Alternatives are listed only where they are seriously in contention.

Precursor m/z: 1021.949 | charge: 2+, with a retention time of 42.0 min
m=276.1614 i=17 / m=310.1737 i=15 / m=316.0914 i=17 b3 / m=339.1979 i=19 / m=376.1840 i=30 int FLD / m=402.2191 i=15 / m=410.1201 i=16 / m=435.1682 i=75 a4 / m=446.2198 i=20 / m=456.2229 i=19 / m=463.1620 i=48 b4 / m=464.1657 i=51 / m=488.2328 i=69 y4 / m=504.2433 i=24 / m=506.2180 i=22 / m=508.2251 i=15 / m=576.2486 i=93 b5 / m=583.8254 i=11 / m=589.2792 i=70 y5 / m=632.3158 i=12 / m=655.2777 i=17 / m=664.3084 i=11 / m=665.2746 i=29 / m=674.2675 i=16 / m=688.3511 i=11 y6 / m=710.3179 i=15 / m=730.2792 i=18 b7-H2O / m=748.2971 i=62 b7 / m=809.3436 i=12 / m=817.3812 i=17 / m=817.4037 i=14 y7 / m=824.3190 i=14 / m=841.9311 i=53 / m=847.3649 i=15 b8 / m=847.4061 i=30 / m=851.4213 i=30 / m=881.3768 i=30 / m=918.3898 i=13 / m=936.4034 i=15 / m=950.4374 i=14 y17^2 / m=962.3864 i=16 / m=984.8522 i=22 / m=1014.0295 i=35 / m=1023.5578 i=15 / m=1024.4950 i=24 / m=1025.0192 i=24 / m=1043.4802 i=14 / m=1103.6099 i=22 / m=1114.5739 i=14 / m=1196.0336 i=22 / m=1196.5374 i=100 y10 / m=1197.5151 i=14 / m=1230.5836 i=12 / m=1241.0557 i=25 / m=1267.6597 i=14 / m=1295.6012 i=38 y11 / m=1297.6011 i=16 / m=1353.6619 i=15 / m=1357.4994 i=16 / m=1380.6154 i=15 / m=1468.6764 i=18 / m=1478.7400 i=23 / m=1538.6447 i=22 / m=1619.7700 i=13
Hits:
1. C(+39.99)TAFLDGVSEYEVTPDEK	very likely, 85%
Mods: cyclised carbamidomethylation on C1
Explained intensity: 41%
Backbone bonds with an ion: 10 of 17
Protein match: G protein-coupled receptor kinase 6 (Grk6, O70293)
Protein positions: 80-97
Protein's organism: Mus musculus
Precursor neutral mass: 2041.883 Da
Stretches of unproven order: T2-A3, D6-G7, S9-Y11, P15-K18

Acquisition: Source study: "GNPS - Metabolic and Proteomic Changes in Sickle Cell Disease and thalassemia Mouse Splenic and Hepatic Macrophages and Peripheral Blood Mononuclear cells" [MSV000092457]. The sample is from Mus musculus. Sample conditions: material: spleen macrophages; health: beta-thalassemia; genotype: Hbbth3/+ (heterozygous beta1/beta2 globin deletion). The peptides come from proteins digested with trypsin. MS instrument: timsTOF Pro 2.